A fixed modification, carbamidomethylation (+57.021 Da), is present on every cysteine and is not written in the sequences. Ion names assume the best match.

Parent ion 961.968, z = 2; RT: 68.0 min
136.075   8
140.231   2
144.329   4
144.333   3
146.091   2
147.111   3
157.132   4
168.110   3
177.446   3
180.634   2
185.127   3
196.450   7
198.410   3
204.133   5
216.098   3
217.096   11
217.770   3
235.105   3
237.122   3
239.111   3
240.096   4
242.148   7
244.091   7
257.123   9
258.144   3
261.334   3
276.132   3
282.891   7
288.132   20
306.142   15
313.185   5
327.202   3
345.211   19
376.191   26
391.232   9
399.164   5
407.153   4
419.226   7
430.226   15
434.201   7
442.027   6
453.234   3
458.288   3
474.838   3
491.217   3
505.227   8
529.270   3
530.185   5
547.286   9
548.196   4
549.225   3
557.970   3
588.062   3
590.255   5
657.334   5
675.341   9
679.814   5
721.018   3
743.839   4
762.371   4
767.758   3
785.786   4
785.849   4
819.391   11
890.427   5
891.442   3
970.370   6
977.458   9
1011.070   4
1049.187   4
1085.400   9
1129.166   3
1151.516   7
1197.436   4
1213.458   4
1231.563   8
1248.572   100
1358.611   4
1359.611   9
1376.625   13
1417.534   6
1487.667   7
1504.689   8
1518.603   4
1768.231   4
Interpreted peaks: 376.191 [y4], 491.217 [y5 +D], 762.371 [y8 +SAL], 819.391 [y9 +G], 890.427 [y10 +A], 977.458 [y11 +S], 1151.516 [y13 +SS], 1376.625 [y15 +QP], 1504.689 [y16 +Q], 235.105 [b2 +FS], 306.142 [b3 +A], 419.226 [b4 +L], 547.286 [b5 +Q], 675.341 [b6 +Q], 1248.572 [b13], 1358.611 [y15-H2O], 1359.611 [y15-NH3], 679.814 [y15-H2O^2], 1487.667 [y16-NH3], 743.839 [y16-H2O^2], 217.096 [b2-H2O], 288.132 [b3-H2O], 529.270 [b5-H2O], 657.334 [b6-H2O], 1231.563 [b13-NH3], 391.232 [a4], 157.132 [AL-CO internal], 185.127 [AL internal], 216.098 [SAG internal], 242.148 [LQ internal], 257.123 [QQ internal], 313.185 [ALQ internal]
Matches:
1. FSALQQPSSSAGSALDSGGR - 0.99
Mods: none
Formula: C79H127N25O31
Monoisotopic mass: 1921.9130 Da
Explained intensity: 59%
Protein: Eukaryotic translation initiation factor 4 gamma 1 (EIF4G1, A0A671XZG8)
Residues: 1255-1274
Protein's organism: Sparus aurata
Order taken from the database: F1-S2, A14-L15, S17-R20

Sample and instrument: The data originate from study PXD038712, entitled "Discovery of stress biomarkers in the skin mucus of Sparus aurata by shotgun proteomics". Sampled organism(s): Sparus aurata. Recorded for this sample: material: skin mucus; treatment: hypoxia. Protease for the digest: trypsin. The instrument was Q Exactive.